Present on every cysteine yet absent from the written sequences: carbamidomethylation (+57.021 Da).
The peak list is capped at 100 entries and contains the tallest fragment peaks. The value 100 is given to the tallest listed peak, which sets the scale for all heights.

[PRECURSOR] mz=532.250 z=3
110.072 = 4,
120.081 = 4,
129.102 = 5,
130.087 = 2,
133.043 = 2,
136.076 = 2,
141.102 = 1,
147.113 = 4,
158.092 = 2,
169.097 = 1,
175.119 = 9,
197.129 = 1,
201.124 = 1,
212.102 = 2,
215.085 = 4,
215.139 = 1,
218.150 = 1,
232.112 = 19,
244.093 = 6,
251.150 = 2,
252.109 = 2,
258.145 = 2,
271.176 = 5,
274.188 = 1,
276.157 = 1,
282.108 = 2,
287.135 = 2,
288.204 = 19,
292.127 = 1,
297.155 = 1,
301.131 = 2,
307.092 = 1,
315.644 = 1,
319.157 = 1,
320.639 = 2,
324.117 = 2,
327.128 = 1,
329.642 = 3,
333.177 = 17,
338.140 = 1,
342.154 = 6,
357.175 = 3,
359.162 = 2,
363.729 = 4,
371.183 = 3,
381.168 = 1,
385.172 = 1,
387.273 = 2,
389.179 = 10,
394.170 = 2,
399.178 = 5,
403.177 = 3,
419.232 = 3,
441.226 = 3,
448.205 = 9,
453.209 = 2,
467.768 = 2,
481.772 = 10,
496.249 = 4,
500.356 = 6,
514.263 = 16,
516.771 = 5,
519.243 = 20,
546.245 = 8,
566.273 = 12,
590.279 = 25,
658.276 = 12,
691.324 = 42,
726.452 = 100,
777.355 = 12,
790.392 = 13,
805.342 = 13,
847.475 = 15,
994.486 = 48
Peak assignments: 147.113 (y1) | 276.157 (y2) | 333.177 (y3) | 448.205 (y4) | 519.243 (y5) | 590.279 (y6) | 691.324 (y7) | 790.392 (y8) | 994.486 (y10) | 566.273 (y11++) | 301.131 (b5++) | 658.276 (b6) | 329.642 (b6++) | 805.342 (b7) | 403.177 (b7++) | 129.102 (y1-H2O) | 130.087 (y1-NH3) | 258.145 (y2-H2O) | 292.127 (b5-H2O++) | 320.639 (b6-H2O++) | 394.170 (b7-H2O++) | 133.043 (a1) | 232.112 (a2) | 777.355 (a7) | 201.124 (internal VT) | 244.093 (internal ADG) | 252.109 (internal GHG) | 342.154 (internal FGH) | 399.178 (internal FGHG) | 419.232 (internal FVTA) | 441.226 (internal VFGH) | 110.072 (H immonium) | 120.081 (F immonium)
Peptide matches: {"CVFGHGFVTAADGEK": "99%"}
Mods: only the fixed ones
Calculated mass: 1593.7246 Da
Bonds covered: 11 of 14
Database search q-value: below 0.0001
From protein: methionine--tRNA ligase (BN1205_083160, B9QDZ9)
Neutral mass: 1593.728 Da
Residues the ladder does not order: C1-G4

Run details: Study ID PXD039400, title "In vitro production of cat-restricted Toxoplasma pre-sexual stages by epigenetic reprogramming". Organisms in this study: Homo sapiens and Toxoplasma gondii RH. Sample details: strain: RH AP2XII-1 mAID / AP2XI-2 mAID; material: infected human foreskin fibroblast cells; genotype: AP2XII-1 and AP2XI-2 conditional double knockdown (auxin-inducible degron); treatment: indole-3-acetic acid (AP2 depletion); time: 48 h; medium: DMEM with 10% fetal bovine serum. Protein digestion was performed with trypsin. Source instrument: Q Exactive HF.